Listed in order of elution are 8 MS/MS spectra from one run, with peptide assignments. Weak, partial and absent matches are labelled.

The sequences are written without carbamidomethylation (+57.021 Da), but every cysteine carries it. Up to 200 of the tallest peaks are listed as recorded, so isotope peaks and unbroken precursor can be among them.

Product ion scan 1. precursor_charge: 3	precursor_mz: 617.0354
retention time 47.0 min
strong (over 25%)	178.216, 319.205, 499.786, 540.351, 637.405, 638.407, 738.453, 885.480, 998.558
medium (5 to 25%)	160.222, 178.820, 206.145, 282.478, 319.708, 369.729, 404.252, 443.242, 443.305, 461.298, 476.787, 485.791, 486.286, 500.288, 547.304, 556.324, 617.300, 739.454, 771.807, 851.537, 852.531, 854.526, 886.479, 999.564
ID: GSK(+114.04)GKLEAIITPPPAKK
Confidence: 0.65
Not ruled out: GSKGK(+114.04)LEAIITPPPAKK 0.25
Too few site-determining ions to place the modification firmly.
Peak labels (best match): 319.205 y6^2; 319.708 y6^2 iso1; 369.729 y7^2; 443.242 b8^2; 499.786 b9^2; 500.288 b9^2 iso1; 540.351 y5; 556.324 b10^2; 637.405 y6; 638.407 y6 iso1; 738.453 y7; 739.454 y7 iso1; 851.537 y8; 885.480 b8; 886.479 b8 iso1; 998.558 b9; 999.564 b9 iso1

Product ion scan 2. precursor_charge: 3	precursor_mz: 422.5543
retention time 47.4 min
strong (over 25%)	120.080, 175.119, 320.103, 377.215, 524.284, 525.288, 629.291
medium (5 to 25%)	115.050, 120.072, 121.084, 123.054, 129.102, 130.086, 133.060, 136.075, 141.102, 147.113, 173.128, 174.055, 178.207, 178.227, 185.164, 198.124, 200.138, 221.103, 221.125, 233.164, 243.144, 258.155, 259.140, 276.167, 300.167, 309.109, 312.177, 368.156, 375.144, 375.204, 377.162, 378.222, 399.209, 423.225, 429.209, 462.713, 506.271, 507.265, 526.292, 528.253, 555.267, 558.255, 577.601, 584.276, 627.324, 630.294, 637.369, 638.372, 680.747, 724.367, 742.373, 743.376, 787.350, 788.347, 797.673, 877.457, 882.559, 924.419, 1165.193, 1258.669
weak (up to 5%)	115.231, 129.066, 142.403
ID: K(+114.04)GEEALFTTR
Confidence: 0.99
Modifications: a diglycine remnant of ubiquitin on K1 | Order taken from the database: K1-G2
Peak labels: 120.080 imm. F; 121.084 imm. F iso1; 175.119 y1; 258.155 y2-H2O; 259.140 y2-NH3; 276.167 y2; 300.167 b2; 377.215 y3; 429.209 b3; 506.271 y4-H2O; 524.284 y4; 525.288 y4 iso1; 526.292 y4 iso2; 558.255 b4; 629.291 b5; 630.294 b5 iso1; 637.369 y5; 638.372 y5 iso1; 724.367 b6-H2O; 742.373 b6; 743.376 b6 iso1

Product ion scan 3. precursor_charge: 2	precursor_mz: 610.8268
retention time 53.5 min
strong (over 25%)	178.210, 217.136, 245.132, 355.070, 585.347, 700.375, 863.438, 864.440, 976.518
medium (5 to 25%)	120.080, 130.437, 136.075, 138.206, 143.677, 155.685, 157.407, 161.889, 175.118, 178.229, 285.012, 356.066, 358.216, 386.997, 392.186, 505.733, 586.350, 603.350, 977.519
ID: MLIYDPAK(+114.04)R
Confidence: 0.99
Modifications: a diglycine remnant of ubiquitin on K8 | Order taken from the database: M1-L2, P6-K8
Peak labels: 136.075 imm. Y; 175.118 y1; 217.136 a2; 245.132 b2; 358.216 b3; 585.347 y4; 586.350 y4 iso1; 700.375 y5; 863.438 y6; 864.440 y6 iso1; 976.518 y7; 977.519 y7 iso1

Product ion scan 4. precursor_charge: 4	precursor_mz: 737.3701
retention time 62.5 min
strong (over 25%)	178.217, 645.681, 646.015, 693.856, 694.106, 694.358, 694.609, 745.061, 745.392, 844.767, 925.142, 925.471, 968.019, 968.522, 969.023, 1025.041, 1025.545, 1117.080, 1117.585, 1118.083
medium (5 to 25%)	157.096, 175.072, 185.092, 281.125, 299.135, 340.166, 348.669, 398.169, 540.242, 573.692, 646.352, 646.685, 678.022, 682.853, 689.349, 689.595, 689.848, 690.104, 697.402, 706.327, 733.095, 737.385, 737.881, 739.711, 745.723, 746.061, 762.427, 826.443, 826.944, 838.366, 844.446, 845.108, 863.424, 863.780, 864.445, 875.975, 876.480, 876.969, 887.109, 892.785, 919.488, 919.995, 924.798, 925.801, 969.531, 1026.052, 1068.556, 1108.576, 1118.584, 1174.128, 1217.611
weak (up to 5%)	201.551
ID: SSPSGPSNPSNPSVEEK(+114.04)LEHLEKQVR
Confidence: 0.70
Not ruled out: SSPSGPSNPSNPSVEEKLEHLEK(+114.04)QVR 0.25
Too few site-determining ions to place the modification firmly.
Peak labels (best match): 157.096 SP-CO internal; 175.072 b2; 185.092 SP internal; 281.125 PSN-H2O internal; 299.135 PSN internal; 398.169 b5-H2O; 540.242 PSGPSN internal; 645.681 y15^3; 646.015 y15^3 iso1; 646.352 y15^3 iso2; 646.685 y15^3 iso3; 693.856 y24^4; 694.106 y24^4 iso1; 694.358 y24^4 iso2; 694.609 y24^4 iso3; 697.402 y10^2; 745.061 y18^3; 745.392 y18^3 iso1; 745.723 y18^3 iso2; 746.061 y18^3 iso3; 826.443 y12^2; 826.944 y12^2 iso1; 844.446 y21^3; 863.424 y22^3; 875.975 y13^2; 876.480 y13^2 iso1; 919.488 y14^2; 919.995 y14^2 iso1; 924.798 b25^3; 968.019 y15^2; 968.522 y15^2 iso1; 969.023 y15^2 iso2; 969.531 y15^2 iso3; 1025.041 y16^2; 1025.545 y16^2 iso1; 1026.052 y16^2 iso2; 1068.556 y17^2; 1108.576 y18-NH3^2; 1117.080 y18^2; 1117.585 y18^2 iso1; 1118.083 y18^2 iso2; 1118.584 y18^2 iso3; 1217.611 y20^2

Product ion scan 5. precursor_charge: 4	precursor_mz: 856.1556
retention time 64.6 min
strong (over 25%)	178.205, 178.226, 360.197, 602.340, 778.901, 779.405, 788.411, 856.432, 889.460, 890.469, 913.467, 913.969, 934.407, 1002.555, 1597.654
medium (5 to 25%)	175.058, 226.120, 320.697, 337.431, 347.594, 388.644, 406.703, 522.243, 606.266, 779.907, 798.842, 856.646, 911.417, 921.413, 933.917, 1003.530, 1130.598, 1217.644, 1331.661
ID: MPTFESEETKDTEAPTAPQNSQLTWK(+114.04)QGR
Confidence: 0.90
Modifications: a diglycine remnant of ubiquitin on K26 | Order taken from the database: M1-E5, S6-A14, P15-A17, P18-Q19, Q27-R29
Peak labels: 226.120 PQ internal; 360.197 y3; 602.340 y4; 606.266 b5; 778.901 y12^2; 779.405 y12^2 iso1; 779.907 y12^2 iso2; 788.411 y5; 798.842 b14^2; 889.460 y6; 890.469 y6 iso1; 913.467 y15^2; 913.969 y15^2 iso1; 1002.555 y7; 1130.598 y8; 1217.644 y9; 1331.661 y10

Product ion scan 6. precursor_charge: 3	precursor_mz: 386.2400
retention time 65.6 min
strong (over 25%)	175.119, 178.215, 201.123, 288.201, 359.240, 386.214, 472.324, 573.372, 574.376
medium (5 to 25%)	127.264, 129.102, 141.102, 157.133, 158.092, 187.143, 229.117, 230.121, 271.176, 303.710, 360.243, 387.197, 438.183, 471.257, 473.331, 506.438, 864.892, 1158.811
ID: LDLK(+114.04)TIALR
Confidence: 0.99
Modifications: a diglycine remnant of ubiquitin on K4 | Order taken from the database: L1-D2, L3-K4
Peak labels: 158.092 y1-NH3; 175.119 y1; 201.123 a2; 229.117 b2; 230.121 b2 iso1; 271.176 y2-NH3; 288.201 y2; 359.240 y3; 360.243 y3 iso1; 471.257 DLK(+114.04) internal; 472.324 y4; 473.331 y4 iso1; 573.372 y5; 574.376 y5 iso1

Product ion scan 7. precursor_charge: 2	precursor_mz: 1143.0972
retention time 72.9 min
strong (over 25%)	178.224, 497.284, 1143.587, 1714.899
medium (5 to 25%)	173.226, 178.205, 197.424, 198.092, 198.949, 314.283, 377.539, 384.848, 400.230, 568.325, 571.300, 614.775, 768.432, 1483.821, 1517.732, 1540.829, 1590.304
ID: EAAGK(+114.04)SSGPTSLFAVTVAPPGAR
Confidence: 0.90
Modifications: a diglycine remnant of ubiquitin on K5 | Order taken from the database: E1-K5, P9-V15, T16-V17, P20-R23
Peak labels: 400.230 y4; 497.284 y5; 568.325 y6; 768.432 y8; 1483.821 y15; 1517.732 b15; 1540.829 y16; 1714.899 y18

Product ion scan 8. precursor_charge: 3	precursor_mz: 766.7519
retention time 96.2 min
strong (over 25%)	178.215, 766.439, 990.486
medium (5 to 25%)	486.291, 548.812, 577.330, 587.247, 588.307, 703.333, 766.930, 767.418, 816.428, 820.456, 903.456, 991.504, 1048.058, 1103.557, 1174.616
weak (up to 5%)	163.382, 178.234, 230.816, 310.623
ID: RAIEK(+114.04)LAVEALSSLDGDLAGR
Confidence: 0.90
Modifications: a diglycine remnant of ubiquitin on K5 | Order taken from the database: R1-E9, G16-R21
Peak labels: 588.307 y6; 703.333 y7; 816.428 y8; 903.456 y9; 990.486 y10; 1103.557 y11; 1174.616 y12

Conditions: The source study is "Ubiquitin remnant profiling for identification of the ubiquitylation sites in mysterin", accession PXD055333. The biological source of the sample is Homo sapiens. The digest was prepared with trypsin. MS instrument: Orbitrap Fusion Lumos | fragmentation: HCD.